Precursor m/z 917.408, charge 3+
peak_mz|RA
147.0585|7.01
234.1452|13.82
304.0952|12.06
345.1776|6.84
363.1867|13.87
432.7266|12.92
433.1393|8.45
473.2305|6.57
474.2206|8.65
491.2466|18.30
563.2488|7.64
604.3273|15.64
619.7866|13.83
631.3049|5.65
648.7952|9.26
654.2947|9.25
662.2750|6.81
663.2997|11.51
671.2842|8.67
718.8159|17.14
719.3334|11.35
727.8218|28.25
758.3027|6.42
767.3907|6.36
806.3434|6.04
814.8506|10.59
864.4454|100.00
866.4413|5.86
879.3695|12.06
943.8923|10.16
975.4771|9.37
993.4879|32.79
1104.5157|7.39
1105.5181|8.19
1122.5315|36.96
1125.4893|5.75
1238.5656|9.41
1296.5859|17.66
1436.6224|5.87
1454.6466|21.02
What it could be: unassigned
Neutral mass: 2749.202 Da

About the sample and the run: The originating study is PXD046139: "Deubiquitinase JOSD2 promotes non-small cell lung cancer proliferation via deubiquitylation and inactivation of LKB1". Taxonomy: Homo sapiens. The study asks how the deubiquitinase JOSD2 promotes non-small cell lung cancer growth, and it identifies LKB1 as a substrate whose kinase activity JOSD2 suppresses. Recorded for this sample: material: cell lysate affinity pull-down. Digested with trypsin. The mass spectrometer used was Q Exactive Plus, with HCD as the fragmentation method.